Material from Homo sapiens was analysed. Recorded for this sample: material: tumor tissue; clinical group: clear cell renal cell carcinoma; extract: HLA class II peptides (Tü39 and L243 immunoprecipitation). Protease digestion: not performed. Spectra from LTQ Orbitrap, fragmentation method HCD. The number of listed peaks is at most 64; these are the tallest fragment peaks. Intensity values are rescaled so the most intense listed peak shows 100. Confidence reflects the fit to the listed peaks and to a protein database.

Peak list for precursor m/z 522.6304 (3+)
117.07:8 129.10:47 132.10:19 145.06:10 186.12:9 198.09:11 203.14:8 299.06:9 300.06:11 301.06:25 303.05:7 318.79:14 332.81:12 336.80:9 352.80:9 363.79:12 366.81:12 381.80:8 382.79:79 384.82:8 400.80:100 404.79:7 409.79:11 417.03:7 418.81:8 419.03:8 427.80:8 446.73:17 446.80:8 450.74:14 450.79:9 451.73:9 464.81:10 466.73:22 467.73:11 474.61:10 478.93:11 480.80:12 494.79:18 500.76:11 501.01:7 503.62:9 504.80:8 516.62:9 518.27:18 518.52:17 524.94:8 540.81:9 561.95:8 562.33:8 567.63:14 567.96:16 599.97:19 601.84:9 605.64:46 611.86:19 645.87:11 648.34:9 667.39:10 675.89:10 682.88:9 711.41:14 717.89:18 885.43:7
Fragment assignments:
132.10,y1
203.14,y2
562.33,y11²⁺
611.86,y12²⁺
675.89,y13²⁺
711.41,y14²⁺
474.61,y14³⁺
503.62,y15³⁺
145.06,b2
717.89,b15²⁺
198.09,b3-H2O
117.07,a2
516.62,p-H2O³⁺
Best hit: GSAQVKGHGKKVADAL - 90%
Mods: none
Error: +0.5 ppm
From protein: Hemoglobin subunit alpha (HBA1, P69905)
Location: 52-67
Taxon: Homo sapiens
Precursor neutral mass: 1564.869 Da